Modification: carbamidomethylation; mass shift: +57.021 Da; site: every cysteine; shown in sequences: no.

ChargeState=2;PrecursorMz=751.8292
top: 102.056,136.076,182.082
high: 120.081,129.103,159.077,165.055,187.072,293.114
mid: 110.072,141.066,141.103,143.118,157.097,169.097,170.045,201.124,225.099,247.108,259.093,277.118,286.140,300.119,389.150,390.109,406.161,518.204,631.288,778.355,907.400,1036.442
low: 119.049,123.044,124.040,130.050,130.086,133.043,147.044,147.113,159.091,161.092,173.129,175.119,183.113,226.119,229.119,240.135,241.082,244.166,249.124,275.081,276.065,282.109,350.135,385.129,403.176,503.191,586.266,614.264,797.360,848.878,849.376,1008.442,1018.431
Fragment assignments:
182.082 → y1
136.076 → imm. Y
102.056 → imm. E
120.081 → imm. F
293.114 → y2-H2O
1036.442 → b8
631.288 → b5
907.400 → b7
518.204 → b4
778.355 → b6
389.150 → int. CDL
390.109 → int. NCD
406.161 → int. FEE
286.140 → int. EVG
503.191 → int. NCDL
350.135 → y3-H2O
226.119 → b2-NH3
133.043 → imm. C(cam)
1018.431 → b8-H2O
614.264 → b5-NH3
1008.442 → a8
403.176 → b3
Leading candidate: KNCDLFEEVGEY (prob. 99%)
Backbone bonds with an ion: 7 of 11
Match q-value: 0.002
Source protein: Albumin (ALB, P35747)
Residues: 413-424
Observed mass: 1501.644 Da
Stretches of unproven order: K1-C3, V9-E11

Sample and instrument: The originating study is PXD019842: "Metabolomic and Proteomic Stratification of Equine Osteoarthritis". Sample origin: Equus caballus. The digestion used trypsin. Mass spectrometer used: Q Exactive.